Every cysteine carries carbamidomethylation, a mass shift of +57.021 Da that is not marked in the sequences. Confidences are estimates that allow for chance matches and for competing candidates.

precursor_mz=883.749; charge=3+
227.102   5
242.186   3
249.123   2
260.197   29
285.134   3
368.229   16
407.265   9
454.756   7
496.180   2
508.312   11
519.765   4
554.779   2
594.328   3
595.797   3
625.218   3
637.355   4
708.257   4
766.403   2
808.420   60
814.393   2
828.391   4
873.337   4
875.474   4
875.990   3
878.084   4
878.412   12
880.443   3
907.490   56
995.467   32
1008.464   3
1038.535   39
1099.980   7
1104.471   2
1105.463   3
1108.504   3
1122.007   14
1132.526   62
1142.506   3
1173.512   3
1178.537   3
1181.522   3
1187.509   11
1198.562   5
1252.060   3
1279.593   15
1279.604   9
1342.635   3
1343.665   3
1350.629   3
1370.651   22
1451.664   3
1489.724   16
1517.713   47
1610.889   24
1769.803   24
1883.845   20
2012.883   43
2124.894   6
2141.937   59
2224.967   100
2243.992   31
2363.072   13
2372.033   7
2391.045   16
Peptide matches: none found
Neutral mass: 2648.225 Da

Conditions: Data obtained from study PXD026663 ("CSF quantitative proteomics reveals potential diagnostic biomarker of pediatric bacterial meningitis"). The specimen is from Homo sapiens. Recorded for this sample: material: cerebrospinal fluid. Enzymatic digestion was performed using trypsin. The mass spectrometer was Q Exactive. Fragments with a clear isotope pattern were recalculated as singly charged ions.